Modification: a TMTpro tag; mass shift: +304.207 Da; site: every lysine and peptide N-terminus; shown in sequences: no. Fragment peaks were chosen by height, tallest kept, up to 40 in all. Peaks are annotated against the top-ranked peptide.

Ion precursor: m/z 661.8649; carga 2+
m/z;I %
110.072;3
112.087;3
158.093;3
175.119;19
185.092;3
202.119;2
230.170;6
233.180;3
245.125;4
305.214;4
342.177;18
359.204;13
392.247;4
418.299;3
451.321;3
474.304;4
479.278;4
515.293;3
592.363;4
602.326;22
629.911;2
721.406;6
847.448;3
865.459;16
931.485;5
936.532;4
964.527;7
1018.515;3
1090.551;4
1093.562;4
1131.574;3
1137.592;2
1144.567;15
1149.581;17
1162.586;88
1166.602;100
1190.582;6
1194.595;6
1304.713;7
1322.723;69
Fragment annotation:
mz,ion
175.119,y1
359.204,y3
515.293,y5
602.326,y6
931.485,y9
392.247,b1
479.278,b2
592.363,b3
721.406,b4
865.459,b6
964.527,b7
158.093,y1-NH3
245.125,y2-NH3
342.177,y3-NH3
847.448,b6-H2O
936.532,a7
1322.723,prec
112.087,Imm-R-NH3
305.214,intact tag
Sequence: SSLESGVPSR
Chance of being right: 0.99
Next best: nothing close
Elemental formula: C49[13C]7H96N14[15N]2O20; Monoisotopic mass: 1321.7162 Da; Precursor error: -0.7 ppm; Explained intensity: 43%; Bonds covered: 8 of 9; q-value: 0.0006; Cleavage: one end was not made by the enzyme

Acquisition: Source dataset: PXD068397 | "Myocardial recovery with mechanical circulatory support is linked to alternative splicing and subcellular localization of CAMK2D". The sample originates from Homo sapiens. Digestion enzyme: trypsin. Measurements were performed with Q Exactive HF-X as the instrument. Where isotope peaks gave a fragment's charge, it was converted to its singly charged m/z.